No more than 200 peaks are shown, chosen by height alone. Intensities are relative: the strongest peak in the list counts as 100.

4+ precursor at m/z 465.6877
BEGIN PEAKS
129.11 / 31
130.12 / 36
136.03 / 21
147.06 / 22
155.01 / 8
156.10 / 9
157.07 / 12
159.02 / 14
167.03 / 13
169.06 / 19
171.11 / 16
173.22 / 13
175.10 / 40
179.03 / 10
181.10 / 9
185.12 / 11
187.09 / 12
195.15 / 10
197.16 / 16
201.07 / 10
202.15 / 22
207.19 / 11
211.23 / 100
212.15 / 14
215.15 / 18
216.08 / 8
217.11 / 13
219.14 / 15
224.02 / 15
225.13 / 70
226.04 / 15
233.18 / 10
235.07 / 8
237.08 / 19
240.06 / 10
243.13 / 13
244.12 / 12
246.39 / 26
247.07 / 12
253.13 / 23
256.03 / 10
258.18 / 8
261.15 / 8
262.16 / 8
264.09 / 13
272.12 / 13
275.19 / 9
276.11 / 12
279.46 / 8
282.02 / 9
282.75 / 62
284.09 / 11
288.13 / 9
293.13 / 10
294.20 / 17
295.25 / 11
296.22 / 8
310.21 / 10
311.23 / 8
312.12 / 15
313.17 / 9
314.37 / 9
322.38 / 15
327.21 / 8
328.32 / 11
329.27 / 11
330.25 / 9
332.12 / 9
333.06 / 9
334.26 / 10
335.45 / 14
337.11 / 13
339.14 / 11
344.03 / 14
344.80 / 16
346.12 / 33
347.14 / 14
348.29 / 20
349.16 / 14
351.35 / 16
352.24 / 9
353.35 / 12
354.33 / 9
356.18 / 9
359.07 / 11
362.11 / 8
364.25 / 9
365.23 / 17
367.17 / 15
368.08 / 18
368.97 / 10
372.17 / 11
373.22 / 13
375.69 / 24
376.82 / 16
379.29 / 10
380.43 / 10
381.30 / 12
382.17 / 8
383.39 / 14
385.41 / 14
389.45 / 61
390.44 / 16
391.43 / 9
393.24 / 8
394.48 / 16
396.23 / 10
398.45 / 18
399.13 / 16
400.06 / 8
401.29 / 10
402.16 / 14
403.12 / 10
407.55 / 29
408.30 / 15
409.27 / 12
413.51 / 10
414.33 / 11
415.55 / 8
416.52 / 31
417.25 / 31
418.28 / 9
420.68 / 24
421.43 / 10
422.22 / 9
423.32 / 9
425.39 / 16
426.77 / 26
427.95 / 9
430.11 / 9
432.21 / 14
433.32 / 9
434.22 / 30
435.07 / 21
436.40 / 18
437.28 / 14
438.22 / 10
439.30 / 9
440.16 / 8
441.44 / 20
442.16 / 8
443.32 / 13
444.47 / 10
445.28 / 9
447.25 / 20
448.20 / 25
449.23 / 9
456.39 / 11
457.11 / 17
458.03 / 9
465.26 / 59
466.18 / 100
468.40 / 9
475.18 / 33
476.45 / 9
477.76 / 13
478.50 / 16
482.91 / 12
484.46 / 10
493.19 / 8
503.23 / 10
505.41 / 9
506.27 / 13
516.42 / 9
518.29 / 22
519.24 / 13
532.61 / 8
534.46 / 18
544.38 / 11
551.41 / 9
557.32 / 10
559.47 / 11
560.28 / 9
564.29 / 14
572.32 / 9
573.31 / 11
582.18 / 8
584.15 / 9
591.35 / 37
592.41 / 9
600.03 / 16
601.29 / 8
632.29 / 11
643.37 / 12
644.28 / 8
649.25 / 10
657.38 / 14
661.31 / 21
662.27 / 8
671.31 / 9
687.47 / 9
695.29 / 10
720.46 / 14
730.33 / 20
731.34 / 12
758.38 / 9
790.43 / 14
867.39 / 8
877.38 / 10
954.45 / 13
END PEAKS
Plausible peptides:
1. HSSHDMLSHS[+79.9663]WEGNR: 65%
2. HSSHDMLS[+79.9663]HSWEGNR: 35%
The peaks do not settle the modification site.
Species: Mus musculus | Observed mass: 1858.722 Da
Fragment annotation, assuming the first:
* 225.13 = b2 or b4^2
* 282.75 = b5^2
* 389.45 = y9^3
* 175.10 = y1
* 591.35 = b10-H2O^2
* 475.18 = y4
* 346.12 = y3
* 661.31 = y5
* 312.12 = b3
* 564.29 = b5
* 159.02 = W immonium
* 695.29 = b6
* 662.27 = y5 M+1

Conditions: Species sampled: Mus musculus. Note that the instrument was Orbitrap Fusion Lumos. Fragment m/z values are accurate only to about 0.5.